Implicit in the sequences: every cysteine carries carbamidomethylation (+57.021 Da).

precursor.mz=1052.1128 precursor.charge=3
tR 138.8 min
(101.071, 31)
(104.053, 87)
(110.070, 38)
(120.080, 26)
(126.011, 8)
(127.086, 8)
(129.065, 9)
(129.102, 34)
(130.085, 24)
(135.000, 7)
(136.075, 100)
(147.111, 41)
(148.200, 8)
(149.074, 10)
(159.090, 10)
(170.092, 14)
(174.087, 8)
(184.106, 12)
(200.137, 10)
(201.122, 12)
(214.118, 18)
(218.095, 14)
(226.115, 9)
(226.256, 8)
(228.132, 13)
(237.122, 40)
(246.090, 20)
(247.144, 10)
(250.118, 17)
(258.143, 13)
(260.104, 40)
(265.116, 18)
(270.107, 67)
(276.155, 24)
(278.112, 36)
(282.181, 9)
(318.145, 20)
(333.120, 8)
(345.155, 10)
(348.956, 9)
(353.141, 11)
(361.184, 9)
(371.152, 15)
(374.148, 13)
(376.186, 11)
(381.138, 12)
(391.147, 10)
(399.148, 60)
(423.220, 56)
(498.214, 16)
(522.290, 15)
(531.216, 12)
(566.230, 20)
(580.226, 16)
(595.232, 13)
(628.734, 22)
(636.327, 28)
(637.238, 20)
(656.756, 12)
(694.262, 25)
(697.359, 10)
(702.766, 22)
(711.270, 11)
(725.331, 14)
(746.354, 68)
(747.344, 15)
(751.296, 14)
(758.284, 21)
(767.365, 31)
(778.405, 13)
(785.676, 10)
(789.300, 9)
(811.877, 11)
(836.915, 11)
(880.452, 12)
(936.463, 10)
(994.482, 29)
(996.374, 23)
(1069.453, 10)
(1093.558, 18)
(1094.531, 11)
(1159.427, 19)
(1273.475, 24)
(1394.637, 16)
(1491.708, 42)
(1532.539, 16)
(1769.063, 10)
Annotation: 147.11 [y1+], 276.16 [y2+], 423.22 [y3+], 522.29 [y4+], 636.33 [y5+], 767.37 [y6+], 880.45 [y7+], 994.48 [y8+], 1093.56 [y9+], 1394.64 [y12+], 1491.71 [y13+], 746.35 [y13++], 811.88 [y14++], 265.12 [b2+], 531.22 [b4+], 751.30 [b6+], 996.37 [b8+], 1159.43 [b9+], 580.23 [b9++], 1273.48 [b10+], 637.24 [b10++], 702.77 [b11++], 129.10 [y1-H2O+], 130.09 [y1-NH3+], 258.14 [y2-H2O+], 628.73 [b10-NH3++], 694.26 [b11-NH3++], 758.28 [b12-NH3++], 237.12 [a2+], 200.14 [NL-CO internal], 214.12 [VN internal], 218.10 [MN-CO internal], 228.13 [NL internal], 246.09 [MN internal], 247.14 [VF internal], 250.12 [NY-CO internal], 260.10 [MQ internal], 270.11 [PGD internal], 278.11 [NY internal], 345.16 [MNV internal], 361.18 [NVF internal], 374.15 [NMQ internal], 376.19 [VFE internal], 399.15 [PGDE internal], 498.21 [PGDEV internal], 101.07 [immonium Q], 104.05 [immonium M], 110.07 [immonium H], 120.08 [immonium F], 136.08 [immonium Y]
Putative peptide: TYEHYGMNYNMQMPGDEVNLMNVFEK
How sure: high
Not ruled out: none in contention
Modified residues: none | Chemical formula: C137H200N34O44S4 | Monoisotopic mass: 3153.3340 Da | Precursor error: -5.5 ppm | Share of listed intensity explained: 77% | Backbone bonds with an ion: 19 of 25 | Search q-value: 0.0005 | Precursor neutral mass: 3153.317 Da | Order not fixed by the main ion series: T1-Y2, E3-H4, Y5-G6, M7-N8, G15-E17

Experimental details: Proteolysis was carried out with trypsin. The spectra come from Q Exactive, and fragmentation was by HCD.